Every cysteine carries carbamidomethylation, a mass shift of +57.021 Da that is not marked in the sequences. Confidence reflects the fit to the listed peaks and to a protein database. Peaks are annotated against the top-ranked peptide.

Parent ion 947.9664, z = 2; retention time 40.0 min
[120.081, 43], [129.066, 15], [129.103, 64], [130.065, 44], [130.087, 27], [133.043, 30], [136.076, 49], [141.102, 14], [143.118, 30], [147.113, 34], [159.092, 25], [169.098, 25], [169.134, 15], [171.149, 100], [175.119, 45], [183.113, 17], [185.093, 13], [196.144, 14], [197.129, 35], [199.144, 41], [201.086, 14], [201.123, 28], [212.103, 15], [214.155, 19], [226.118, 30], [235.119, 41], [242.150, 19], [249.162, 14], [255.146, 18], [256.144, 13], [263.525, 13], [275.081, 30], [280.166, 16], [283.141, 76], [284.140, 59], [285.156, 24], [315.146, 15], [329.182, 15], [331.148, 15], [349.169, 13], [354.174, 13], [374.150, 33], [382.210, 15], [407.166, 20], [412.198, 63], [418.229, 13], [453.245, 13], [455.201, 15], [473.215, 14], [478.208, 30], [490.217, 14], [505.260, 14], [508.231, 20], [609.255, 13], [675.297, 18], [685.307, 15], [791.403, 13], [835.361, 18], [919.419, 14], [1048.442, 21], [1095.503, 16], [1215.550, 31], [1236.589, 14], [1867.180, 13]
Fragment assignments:
147.113 → y1 +K
349.169 → y3 +SD
478.208 → y4 +E
609.255 → y5 +M
1215.550 → y11
285.156 → b3 +GIN
382.210 → b4 +P
453.245 → b5 +A
129.103 → y1-H2O
130.087 → y1-NH3
143.118 → a2
120.081 → imm(F)
Rank 1: GINPANIGFSTLTMESDK
Confidence in the match: highly likely, 85%
Mods: none
Precursor error: +2.1 ppm
Explained intensity: 21%
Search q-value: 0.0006
Termini: one end was not made by the enzyme

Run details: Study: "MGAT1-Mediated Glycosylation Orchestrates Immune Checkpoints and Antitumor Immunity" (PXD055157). Species: Homo sapiens. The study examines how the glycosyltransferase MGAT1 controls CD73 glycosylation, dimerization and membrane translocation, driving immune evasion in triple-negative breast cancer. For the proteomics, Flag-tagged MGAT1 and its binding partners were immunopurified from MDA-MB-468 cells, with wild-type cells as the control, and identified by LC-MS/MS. NP-40 lysis, anti-Flag M2 immunopurification, 3×Flag peptide elution, on-bead LysC/trypsin digestion, HLB desalting; Evosep LC on CSH C18 column, Q Exactive Plus DDA (top 20, HCD). Sample details: strain: MDA-MB-468; material: cell lysate; extract: anti-Flag immunopurification, on-bead digest. Enzyme used for proteolysis: trypsin. Measured on Q Exactive Plus (HCD).